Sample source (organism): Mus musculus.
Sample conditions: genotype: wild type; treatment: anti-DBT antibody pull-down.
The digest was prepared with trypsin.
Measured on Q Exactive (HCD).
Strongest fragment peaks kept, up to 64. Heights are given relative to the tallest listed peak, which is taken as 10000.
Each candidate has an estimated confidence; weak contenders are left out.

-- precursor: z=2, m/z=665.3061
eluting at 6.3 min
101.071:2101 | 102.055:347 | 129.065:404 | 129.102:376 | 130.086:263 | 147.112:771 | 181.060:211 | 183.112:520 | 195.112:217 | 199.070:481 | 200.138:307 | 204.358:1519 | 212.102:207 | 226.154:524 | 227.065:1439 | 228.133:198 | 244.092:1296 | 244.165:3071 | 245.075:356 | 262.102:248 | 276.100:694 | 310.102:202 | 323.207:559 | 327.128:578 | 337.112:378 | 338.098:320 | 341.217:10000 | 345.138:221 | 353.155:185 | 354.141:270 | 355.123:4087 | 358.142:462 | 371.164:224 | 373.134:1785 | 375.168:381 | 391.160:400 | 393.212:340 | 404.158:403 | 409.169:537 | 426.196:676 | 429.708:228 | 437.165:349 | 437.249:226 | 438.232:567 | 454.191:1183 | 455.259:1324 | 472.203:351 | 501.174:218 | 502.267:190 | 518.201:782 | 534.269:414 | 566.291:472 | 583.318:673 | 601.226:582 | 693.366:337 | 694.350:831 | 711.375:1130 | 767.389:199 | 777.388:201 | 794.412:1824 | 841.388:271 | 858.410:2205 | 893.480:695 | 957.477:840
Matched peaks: 147.11 y1+, 244.17 y2+, 341.22 y3+, 455.26 y4+, 583.32 y5+, 711.38 y6+, 858.41 y7+, 429.71 y7++, 957.48 y8+, 245.08 b2+, 373.13 b3+, 472.20 b4+, 129.10 y1-H2O+, 130.09 y1-NH3+, 226.15 y2-H2O+, 323.21 y3-H2O+, 437.25 y4-H2O+, 438.23 y4-NH3+, 566.29 y5-NH3+, 694.35 y6-NH3+, 794.41 y7-CH4SO+, 841.39 y7-NH3+, 893.48 y8-CH4SO+, 227.07 b2-H2O+, 355.12 b3-H2O+, 454.19 b4-H2O+, 601.23 b5-H2O+, 102.06 a1+, 345.14 a3+, 195.11 int. PP, 200.14 int. QV-CO, 212.10 int. NP, 228.13 int. QV, 244.09 int. DQ, 276.10 int. M[Oxidation]Q, 371.16 int. QQN, 375.17 int. QVM[Oxidation], 404.16 int. M[Oxidation]QQ, 518.20 int. M[Oxidation]QQN, 101.07 immonium Q
Ranked matches: {"EDQVM[Oxidation]QQNPPK": "firm"}
PTMs: oxidation on M5
Bond coverage: 9 of 10
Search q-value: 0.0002